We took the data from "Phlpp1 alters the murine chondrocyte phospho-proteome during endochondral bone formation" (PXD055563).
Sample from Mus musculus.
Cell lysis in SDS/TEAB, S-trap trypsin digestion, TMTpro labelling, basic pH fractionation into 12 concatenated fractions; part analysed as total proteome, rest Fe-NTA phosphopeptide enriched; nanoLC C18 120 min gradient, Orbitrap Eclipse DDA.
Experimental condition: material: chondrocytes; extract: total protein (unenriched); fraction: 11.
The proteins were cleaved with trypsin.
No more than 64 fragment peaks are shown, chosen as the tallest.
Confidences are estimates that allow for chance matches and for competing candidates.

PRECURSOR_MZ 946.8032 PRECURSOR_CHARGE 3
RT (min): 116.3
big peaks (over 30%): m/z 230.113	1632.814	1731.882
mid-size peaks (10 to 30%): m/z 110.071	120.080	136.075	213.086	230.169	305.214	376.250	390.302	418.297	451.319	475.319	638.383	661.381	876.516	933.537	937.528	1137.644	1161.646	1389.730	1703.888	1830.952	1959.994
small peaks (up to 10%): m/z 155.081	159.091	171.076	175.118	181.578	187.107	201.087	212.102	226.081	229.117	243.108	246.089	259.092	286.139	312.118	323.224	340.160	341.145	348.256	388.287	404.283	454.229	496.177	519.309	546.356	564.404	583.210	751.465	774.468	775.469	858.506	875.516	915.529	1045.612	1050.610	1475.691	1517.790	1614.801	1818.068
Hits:
#1 (+304.21)-AVYLGELSHDQDVVEYIMNQPN [99%]
Calculated mass: 2837.3867 Da; Error: +0.4 ppm; Explained intensity: 60%; Source protein: UDP-glucose:glycoprotein glucosyltransferase 1 (Uggt1, Q6P5E4); Location: 669-690; Protein's organism: Mus musculus; Measured neutral mass: 2837.388 Da
Interpreted peaks:
110.07  imm. H
136.08  imm. Y
212.10  y(2)-H2O
213.09  y(2)-NH3
229.12  int VE
230.11  y(2)
243.11  int NQ
246.09  int MN
305.21  intact tag
340.16  y(3)-H2O
341.15  y(3)-NH3
348.26  a(1)
376.25  b(1)
475.32  b(2)
496.18  int HDQD
638.38  b(3)
751.47  b(4)
937.53  b(6)
1050.61  b(7)
1137.64  b(8)
1389.73  b(10)
1517.79  b(11)
1614.80  b(12)-H2O
1632.81  b(12)
1703.89  a(13)
1731.88  b(13)
1830.95  b(14)
1959.99  b(15)